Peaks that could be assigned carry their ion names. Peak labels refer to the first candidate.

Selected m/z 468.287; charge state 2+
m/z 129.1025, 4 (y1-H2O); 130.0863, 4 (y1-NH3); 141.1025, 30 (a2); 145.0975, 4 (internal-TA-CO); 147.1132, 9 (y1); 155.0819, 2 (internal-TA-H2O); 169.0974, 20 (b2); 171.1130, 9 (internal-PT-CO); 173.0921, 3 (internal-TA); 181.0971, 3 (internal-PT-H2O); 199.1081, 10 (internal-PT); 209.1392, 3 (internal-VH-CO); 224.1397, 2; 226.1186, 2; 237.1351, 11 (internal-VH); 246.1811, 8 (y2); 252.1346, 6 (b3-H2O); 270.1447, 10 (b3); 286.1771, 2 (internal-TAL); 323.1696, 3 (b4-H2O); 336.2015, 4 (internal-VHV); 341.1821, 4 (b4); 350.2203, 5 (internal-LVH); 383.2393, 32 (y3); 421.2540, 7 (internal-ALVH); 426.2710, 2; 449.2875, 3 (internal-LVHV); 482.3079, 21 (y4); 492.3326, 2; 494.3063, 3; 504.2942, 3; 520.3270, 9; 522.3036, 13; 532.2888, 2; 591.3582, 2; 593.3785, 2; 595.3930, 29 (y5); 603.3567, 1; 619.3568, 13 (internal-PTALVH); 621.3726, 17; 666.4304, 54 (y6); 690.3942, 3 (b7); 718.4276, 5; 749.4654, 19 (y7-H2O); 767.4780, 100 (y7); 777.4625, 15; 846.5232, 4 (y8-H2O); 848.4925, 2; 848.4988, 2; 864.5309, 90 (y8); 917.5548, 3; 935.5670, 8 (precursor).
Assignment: APTALVHVK (prob. 99%)
Modified residues: none; Explained intensity: 87%; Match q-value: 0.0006; Precursor neutral mass: 934.559 Da

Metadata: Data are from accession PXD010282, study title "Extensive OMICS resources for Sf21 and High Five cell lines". The study covers Spodoptera frugiperda and Trichoplusia ni. Proteins were proteolysed with trypsin. These are deconvoluted peaks, so an ion of higher charge, the precursor included, can appear at its 1+ m/z.